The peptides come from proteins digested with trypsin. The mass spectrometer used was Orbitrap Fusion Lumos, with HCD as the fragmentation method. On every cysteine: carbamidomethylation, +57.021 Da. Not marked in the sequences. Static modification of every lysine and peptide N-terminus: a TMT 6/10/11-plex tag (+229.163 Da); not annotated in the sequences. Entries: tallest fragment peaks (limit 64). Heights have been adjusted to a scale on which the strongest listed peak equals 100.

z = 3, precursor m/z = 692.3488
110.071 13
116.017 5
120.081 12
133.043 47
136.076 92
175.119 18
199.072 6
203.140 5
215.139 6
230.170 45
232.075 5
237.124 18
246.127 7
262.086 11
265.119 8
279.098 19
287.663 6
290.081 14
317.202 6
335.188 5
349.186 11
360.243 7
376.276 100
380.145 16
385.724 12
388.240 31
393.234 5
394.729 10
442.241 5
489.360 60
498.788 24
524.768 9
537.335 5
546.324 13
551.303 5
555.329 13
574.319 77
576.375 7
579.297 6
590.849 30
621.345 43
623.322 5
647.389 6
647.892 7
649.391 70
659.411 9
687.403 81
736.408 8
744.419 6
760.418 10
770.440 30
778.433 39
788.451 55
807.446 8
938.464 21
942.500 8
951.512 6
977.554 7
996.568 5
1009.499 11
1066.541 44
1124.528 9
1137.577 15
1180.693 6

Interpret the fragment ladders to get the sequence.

For the precursor at m/z 692.3488 in charge state 3+, the neutral mass is 2074.025 Da.

y series, read from the C-terminus, starting from water plus a proton (19.018):
y1 376.276: +357.258 = K(+229.16)
y2 489.360: +113.084 = L/I
y3 649.391: +160.031 = C(+57.02)
y4 778.433: +129.042 = E
y5 938.464: +160.031 = C(+57.02)
y6 1009.499: +71.035 = A
y7 1124.528: +115.029 = D
The gap from the last y ion to the whole peptide (MH+) is 950.50, which corresponds to a gap that this step does not resolve

Reading from the N-terminal end, the b series starts at a proton (1.007):
b1 317.202: +316.195 = S with the terminal +229.16
b2 388.240: +71.038 = A
b3 574.319: +186.079 = W
b4 687.403: +113.084 = L/I
b5 788.451: +101.048 = T
b6 951.512: +163.061 = Y
b7 1066.541: +115.029 = D
b8 1137.577: +71.036 = A

The peptide assignment is SAWLTYDACECLK, for which the calculated mass is 2074.027 Da. Caveat: nothing in these steps tells L from I.

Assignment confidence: near certain
Peak identities: 133.04 imm C(cam); 136.08 imm Y; 215.14 int. LT; 230.17 cleaved tag; 232.08 int. AC; 237.12 int. TY-CO; 262.09 int. CE-CO; 265.12 int. TY; 279.10 int. YD; 290.08 int. CE; 317.20 b1; 360.24 a2; 376.28 y1; 380.15 int. TYD; 388.24 b2; 489.36 y2; 546.32 a3; 574.32 b3; 649.39 y3; 659.41 a4; 687.40 b4; 760.42 y4-H2O; 770.44 b5-H2O; 778.43 y4; 788.45 b5; 938.46 y5; 951.51 b6; 1009.50 y6; 1066.54 b7; 1124.53 y7; 1137.58 b8